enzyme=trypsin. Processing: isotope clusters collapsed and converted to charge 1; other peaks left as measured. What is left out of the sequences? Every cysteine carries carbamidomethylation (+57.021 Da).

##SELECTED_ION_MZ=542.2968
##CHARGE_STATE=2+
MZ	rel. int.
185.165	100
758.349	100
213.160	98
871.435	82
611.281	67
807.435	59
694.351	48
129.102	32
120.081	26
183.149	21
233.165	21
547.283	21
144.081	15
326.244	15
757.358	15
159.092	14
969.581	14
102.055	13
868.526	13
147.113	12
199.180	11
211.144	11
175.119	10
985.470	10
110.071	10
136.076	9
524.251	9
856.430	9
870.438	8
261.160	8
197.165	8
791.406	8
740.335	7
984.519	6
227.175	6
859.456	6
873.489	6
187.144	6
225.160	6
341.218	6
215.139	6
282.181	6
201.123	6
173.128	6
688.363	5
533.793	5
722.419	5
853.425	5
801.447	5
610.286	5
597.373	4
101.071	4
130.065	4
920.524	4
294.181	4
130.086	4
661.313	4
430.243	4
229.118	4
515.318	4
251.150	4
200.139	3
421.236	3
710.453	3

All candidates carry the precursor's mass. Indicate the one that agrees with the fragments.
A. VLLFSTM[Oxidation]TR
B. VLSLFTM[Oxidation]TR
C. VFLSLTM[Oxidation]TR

Option A. How many b and y ions match? 8 for A, 5 for B and 3 for C.

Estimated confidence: 99%
Marked peaks: 120.081 F immonium, 175.119 y1, 185.165 a2, 199.180 int. LL-CO, 213.160 b2, 227.175 int. LL, 233.165 int. LF-CO, 261.160 int. LF, 326.244 b3, 524.251 y4, 547.283 y5-CH4SO, 611.281 y5, 694.351 y6-CH4SO, 740.335 y6-H2O, 758.349 y6, 807.435 y7-CH4SO, 853.425 y7-H2O, 871.435 y7, 920.524 y8-CH4SO, 984.519 y8